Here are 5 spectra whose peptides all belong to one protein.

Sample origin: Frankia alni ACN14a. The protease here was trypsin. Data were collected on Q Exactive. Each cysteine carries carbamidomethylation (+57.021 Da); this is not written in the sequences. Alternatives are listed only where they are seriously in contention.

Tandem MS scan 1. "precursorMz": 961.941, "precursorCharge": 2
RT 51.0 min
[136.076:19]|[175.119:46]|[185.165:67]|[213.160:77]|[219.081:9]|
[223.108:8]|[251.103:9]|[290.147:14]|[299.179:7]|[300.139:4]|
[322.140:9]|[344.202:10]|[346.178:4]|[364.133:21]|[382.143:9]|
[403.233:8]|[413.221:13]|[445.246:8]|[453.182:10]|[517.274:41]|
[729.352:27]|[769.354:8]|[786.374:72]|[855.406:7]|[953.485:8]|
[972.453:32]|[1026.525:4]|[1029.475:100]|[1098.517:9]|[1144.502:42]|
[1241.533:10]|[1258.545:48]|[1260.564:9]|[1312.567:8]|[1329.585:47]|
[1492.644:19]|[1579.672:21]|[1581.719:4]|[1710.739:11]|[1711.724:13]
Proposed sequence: IVMSYANDGWGPDNIDR (firm)
Fragment annotation: 175.119 (y1 +R); 290.147 (y2 +D); 403.233 (y3 +I); 517.274 (y4 +N); 729.352 (y6 +PD); 786.374 (y7 +G); 972.453 (y8 +W); 1029.475 (y9 +G); 1144.502 (y10 +D); 1258.545 (y11 +N); 1329.585 (y12 +A); 1492.644 (y13 +Y); 1579.672 (y14 +S); 213.160 (b2 +IV); 344.202 (b3 +M); 769.354 (y7-NH3); 1312.567 (y12-NH3); 413.221 (b4-H2O); 185.165 (a2); 219.081 (int(MS)); 223.108 (int(SY-CO)); 251.103 (int(SY)); 322.140 (int(SYA)); 364.133 (int(MSY-H2O)); 382.143 (int(MSY)); 453.182 (int(MSYA)); 136.076 (immonium Y)

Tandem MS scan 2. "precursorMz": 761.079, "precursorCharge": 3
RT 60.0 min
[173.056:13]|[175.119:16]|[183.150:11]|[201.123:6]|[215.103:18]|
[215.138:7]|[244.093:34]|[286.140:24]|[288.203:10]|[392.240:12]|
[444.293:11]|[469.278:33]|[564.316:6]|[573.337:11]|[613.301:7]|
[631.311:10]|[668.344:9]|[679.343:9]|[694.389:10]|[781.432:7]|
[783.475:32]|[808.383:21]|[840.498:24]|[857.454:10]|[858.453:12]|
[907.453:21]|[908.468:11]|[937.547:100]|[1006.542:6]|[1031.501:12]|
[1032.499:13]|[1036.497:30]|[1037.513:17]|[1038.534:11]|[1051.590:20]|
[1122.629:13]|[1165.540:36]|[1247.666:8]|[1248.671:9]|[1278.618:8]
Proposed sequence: VDALTMVQSTLANPGPLEVAVR (firm)
Fragment annotation: 175.119 (y1 +R); 444.293 (y4 +VAV); 573.337 (y5 +E); 783.475 (y7 +PL); 392.240 (y7 2+); 840.498 (y8 +G); 937.547 (y9 +P); 469.278 (y9 2+); 1051.590 (y10 +N); 1122.629 (y11 +A); 215.103 (b2 +VD); 286.140 (b3 +A); 631.311 (b6 +LTM); 613.301 (b6-H2O); 215.138 (int(LT))

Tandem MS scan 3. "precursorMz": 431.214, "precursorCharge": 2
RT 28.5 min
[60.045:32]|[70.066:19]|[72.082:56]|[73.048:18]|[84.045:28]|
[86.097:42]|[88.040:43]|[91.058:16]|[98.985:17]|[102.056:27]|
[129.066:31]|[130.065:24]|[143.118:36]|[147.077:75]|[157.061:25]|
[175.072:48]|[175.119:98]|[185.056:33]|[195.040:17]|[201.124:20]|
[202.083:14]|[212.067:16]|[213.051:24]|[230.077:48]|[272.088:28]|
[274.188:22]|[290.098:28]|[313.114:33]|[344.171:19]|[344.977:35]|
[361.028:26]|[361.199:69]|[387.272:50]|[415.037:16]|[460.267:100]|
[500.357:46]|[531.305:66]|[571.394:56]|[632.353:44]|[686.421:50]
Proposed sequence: DNTAVWR (firm)
Fragment annotation: 175.119 (y1 +R); 361.199 (y2 +W); 460.267 (y3 +V); 531.305 (y4 +A); 632.353 (y5 +T); 230.077 (b2 +DN); 344.171 (y2-NH3); 212.067 (b2-H2O); 213.051 (b2-NH3); 313.114 (b3-H2O); 88.040 (a1); 202.083 (a2); 72.082 (immonium V)
Likely co-fragmented peptide: SSDALIVR, 2+, precursor 430.75. Ions: 175.072 (b2); 274.188 (y2); 290.098 (b3); 387.272 (y3); 500.357 (y4); 571.394 (y5); 686.421 (y6)

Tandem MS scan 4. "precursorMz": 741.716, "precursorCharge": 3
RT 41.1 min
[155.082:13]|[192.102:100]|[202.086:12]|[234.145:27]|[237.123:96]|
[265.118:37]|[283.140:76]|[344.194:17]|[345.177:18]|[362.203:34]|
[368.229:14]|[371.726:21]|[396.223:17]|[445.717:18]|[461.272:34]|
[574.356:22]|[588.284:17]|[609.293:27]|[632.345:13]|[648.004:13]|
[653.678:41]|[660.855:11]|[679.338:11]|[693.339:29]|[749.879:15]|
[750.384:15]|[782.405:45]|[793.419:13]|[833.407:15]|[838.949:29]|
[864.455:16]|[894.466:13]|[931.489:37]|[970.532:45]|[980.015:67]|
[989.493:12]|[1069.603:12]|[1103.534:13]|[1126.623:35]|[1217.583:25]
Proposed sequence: YTPGQIGWGHGVGGNPALVQSK (firm)
Fragment annotation: 234.145 (y2 +SK); 362.203 (y3 +Q); 461.272 (y4 +V); 574.356 (y5 +L); 371.726 (y7 2+ +PA); 970.532 (y10 +GGN); 1069.603 (y11 +V); 1126.623 (y12 +G); 632.345 (y13 2+ +H); 660.855 (y14 2+ +G); 782.405 (y16 2+ +GW); 838.949 (y17 2+ +I); 980.015 (y20 2+ +PGQ); 653.678 (y20 3+); 265.118 (b2 +YT); 344.194 (y3-H2O); 345.177 (y3-NH3); 894.466 (y18-NH3 2+); 237.123 (a2); 155.082 (int(PG)); 283.140 (int(PGQ)); 396.223 (int(PGQI))

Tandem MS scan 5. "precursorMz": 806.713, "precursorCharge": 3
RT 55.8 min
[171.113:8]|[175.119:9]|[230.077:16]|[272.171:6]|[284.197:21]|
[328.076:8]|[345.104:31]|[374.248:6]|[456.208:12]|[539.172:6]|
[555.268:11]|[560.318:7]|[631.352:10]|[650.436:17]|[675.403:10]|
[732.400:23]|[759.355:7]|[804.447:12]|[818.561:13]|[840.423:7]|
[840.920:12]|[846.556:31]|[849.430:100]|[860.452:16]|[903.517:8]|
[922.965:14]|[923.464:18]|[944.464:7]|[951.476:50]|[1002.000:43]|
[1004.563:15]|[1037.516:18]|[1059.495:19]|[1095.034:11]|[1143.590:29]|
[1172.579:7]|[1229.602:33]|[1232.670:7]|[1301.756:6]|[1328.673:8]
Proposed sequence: DNDATGFPWRDPWQTAQSLGR (firm)
Fragment annotation: 175.119 (y1 +R); 560.318 (y5); 631.352 (y6 +A); 732.400 (y7 +T); 860.452 (y8 +Q); 1143.590 (y10 +PW); 849.430 (y14 2+); 922.965 (y15 2+ +F); 951.476 (y16 2+ +G); 1002.000 (y17 2+ +T); 1037.516 (y18 2+ +A); 1095.034 (y19 2+ +D); 230.077 (b2 +DN); 345.104 (b3 +D); 840.423 (y14-H2O 2+); 840.920 (y14-NH3 2+); 328.076 (b3-NH3); 555.268 (int(PWRD)); 923.464 (y15 2+ isotope)
Likely co-fragmented peptide: IGRLPIPVPSGVDITVEGATVTVK, 3+, precursor 806.80. Ions: 171.113 (b2); 650.436 (b6); 675.403 (y7); 804.447 (y8); 846.556 (b8); 903.517 (y9); 1004.563 (y10); 1232.670 (y12); 1301.756 (b13)

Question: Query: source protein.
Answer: PLL-like beta propeller domain-containing protein (FRAAL2217, Q0RNM0).

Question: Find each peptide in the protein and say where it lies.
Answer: IVMSYANDGWGPDNIDR (347-363), YTPGQIGWGHGVGGNPALVQSK (422-443), DNDATGFPWRDPWQTAQSLGR (468-488), VDALTMVQSTLANPGPLEVAVR (489-510), DNTAVWR (626-632).

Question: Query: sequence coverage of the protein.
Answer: Coverage: 89 of 741 residues, 12%.